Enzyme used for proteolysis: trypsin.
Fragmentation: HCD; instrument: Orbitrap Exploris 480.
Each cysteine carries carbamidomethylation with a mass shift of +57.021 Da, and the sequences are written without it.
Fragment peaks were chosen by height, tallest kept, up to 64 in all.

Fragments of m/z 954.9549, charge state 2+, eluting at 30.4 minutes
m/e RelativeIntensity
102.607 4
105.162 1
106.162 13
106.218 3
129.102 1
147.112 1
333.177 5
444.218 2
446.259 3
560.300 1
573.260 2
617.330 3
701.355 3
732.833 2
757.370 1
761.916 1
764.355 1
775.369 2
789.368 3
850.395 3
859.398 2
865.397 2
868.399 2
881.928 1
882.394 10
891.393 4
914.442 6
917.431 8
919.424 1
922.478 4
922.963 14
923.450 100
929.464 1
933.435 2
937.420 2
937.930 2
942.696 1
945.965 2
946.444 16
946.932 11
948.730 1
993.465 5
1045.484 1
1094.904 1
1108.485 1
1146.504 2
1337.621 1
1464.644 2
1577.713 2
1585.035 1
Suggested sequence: GRTEEKTNQTM(ox)GNIGEK (confidence 99%)
Modifications: oxidation on M11
Formula: C75H129N25O31S
Calculated mass: 1907.9007 Da
Precursor error: -2.9 ppm
Matched intensity: 21%
Cleavages seen: 11 of 16
Assigned peaks: y1-H2O = 129.102; y1 = 147.112; y3 = 333.177; b4 = 444.218; y4 = 446.259; y5 = 560.300; b5 = 573.260; y6 = 617.330; b6 = 701.355; y7 = 764.355; y8 = 865.397; y16-H2O^2 = 917.431; y9-CH4SO = 929.464; p-NH3^2 = 946.444; y9 = 993.465; y14-NH3 = 1577.713